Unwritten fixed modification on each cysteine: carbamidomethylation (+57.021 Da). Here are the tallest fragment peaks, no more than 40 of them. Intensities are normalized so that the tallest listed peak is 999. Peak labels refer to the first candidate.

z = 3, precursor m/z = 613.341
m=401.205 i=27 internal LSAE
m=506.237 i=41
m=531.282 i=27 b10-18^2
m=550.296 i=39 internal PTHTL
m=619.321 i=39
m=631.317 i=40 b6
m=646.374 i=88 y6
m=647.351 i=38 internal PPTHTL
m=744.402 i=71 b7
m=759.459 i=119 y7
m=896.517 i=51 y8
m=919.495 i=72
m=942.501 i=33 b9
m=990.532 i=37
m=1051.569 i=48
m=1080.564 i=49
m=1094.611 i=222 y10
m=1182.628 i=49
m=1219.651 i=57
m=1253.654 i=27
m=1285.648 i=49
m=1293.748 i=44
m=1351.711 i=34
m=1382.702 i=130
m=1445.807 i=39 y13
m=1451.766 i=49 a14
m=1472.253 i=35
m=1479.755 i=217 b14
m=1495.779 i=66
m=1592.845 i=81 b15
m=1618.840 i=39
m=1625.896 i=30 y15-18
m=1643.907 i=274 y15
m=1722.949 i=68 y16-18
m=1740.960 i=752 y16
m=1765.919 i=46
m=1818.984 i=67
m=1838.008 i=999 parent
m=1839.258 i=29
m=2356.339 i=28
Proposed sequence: PPPTHTLPTHLSAEIVK 99%
Modified residues: none | Formula: C84H136N22O24 | Monoisotopic mass: 1837.0098 Da | Share of listed intensity explained: 77% | Cleavages seen: 10 of 16 | Protein match: Guanine nucleotide-binding protein-like 3-like protein (Gnl3l, Q6PGG6) | Residues: 397-413 | Protein's organism: Mus musculus | Measured neutral mass: 1837.001 Da | Termini: one end was not made by the enzyme | Order not shown by the fragments: P3-T4, H5-T6, P8-T9, S12-E14, V16-K17

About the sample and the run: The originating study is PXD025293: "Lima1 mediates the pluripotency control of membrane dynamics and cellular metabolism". Organism: Mus musculus. The study examines the role of Lima1 in mouse embryos and pluripotent stem cells, including its control by the naive pluripotency circuit and its function in membrane blebbing and mitochondrial energetics. This proteomics dataset identifies potential Lima1 interactors by proximity-dependent biotinylation followed by enrichment of biotinylated peptides. Sample conditions: treatment: proximity-dependent biotinylation of Lima1 interactors; extract: anti-biotin antibody enrichment of biotinylated peptides. Digestion enzyme: trypsin. Instrument = timsTOF Pro. The software merged each recognised isotope cluster into one peak at charge 1.